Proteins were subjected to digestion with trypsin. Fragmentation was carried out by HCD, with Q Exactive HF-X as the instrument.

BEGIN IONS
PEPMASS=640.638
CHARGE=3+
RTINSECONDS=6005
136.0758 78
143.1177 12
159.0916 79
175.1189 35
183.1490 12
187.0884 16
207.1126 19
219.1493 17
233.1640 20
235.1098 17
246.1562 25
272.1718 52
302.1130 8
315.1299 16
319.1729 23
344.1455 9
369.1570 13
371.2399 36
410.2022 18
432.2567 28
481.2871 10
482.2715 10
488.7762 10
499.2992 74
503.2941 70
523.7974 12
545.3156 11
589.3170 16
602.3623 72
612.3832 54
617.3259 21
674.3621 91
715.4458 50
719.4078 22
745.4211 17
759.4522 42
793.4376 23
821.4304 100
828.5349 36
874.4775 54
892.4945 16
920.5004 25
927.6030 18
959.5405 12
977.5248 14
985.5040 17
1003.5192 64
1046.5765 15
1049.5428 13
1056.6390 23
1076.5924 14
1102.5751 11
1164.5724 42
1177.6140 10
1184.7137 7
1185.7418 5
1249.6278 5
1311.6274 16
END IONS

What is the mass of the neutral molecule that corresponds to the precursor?
Result 1918.892 Da; calc: (m/z − 1.00728) × 3.

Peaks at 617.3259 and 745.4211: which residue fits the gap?
They sit 128.0952 apart, and that matches lysine (K) (residue mass 128.0950).

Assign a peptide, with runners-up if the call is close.
[Gln->pyro-Glu]-QAWDQMMSTLKELEAR, high

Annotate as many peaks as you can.
159.0916 = Imm-W | 175.1189 = y1 | 246.1562 = y2 | 369.1570 = b3 | 523.7974 = y9²⁺ | 589.3170 = y10²⁺ | 617.3259 = y5 | 745.4211 = y6 | 959.5405 = y8 | 1046.5765 = y9 | 1177.6140 = y10
Likely interfering peptide: QGELPLVKEVLLVALGSR (3+), giving 315.1299 = b3 | 319.1729 = y3 | 432.2567 = y4 | 503.2941 = y5 | 602.3623 = y6 | 715.4458 = y7 | 828.5349 = y8 | 927.6030 = y9 | 1056.6390 = y10